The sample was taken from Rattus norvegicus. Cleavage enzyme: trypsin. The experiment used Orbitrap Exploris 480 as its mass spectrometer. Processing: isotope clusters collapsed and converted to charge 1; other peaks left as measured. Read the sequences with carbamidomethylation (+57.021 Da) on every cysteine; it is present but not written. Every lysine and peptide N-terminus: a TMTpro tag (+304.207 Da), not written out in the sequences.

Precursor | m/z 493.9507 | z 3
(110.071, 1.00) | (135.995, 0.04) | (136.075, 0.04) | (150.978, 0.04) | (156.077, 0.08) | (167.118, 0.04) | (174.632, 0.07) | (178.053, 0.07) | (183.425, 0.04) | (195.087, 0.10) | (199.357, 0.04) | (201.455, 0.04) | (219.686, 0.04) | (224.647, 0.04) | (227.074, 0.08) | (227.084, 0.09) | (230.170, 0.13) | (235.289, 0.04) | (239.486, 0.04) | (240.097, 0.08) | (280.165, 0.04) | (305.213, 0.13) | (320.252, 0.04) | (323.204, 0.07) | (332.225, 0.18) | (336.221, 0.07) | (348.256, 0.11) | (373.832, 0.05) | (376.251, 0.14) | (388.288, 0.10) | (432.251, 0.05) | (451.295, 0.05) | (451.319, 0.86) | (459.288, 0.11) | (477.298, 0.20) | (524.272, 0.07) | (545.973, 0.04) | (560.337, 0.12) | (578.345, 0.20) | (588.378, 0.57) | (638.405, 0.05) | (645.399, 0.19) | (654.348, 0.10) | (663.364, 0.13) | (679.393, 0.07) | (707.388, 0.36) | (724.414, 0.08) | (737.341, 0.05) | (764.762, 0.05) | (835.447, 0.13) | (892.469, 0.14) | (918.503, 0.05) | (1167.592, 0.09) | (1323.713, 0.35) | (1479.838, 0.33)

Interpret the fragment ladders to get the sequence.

Precursor m/z 493.9507 at 3+ works out to 1478.830 Da neutral mass.

Beginning at water plus a proton (19.018), read the y ions from the C-terminus:
y1 451.319: +432.301 = K(+304.21)
y2 588.378: +137.059 = H
y3 645.399: +57.021 = G
The gap from the last y ion to the whole peptide (MH+) is 834.44, which corresponds to an unresolved gap

b series from the N-terminal end, starting value H+ (1.007):
b1 376.251: +375.244 = A with the terminal +304.21
b2 477.298: +101.047 = T
b3 578.345: +101.047 = T
b4 707.388: +129.043 = E
b5 835.447: +128.059 = Q
b6 892.469: +57.022 = G
Last b ion to whole peptide (MH+, less water): 569.36 = tentatively H + K(+304.21), order unknown

The matching peptide is ATTEQGHK; 1478.834 Da is its calculated mass.

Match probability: 99%
Fragment matches: 451.319 is y1, 588.378 is y2, 645.399 is y3, 323.204 is y3^2, 376.251 is b1, 477.298 is b2, 578.345 is b3, 707.388 is b4, 835.447 is b5, 892.469 is b6, 459.288 is b2-H2O, 560.337 is b3-H2O, 348.256 is a1, 679.393 is a4, 1479.838 is precursor, 195.087 is int. GH, 110.071 is imm. H, 305.213 is whole tag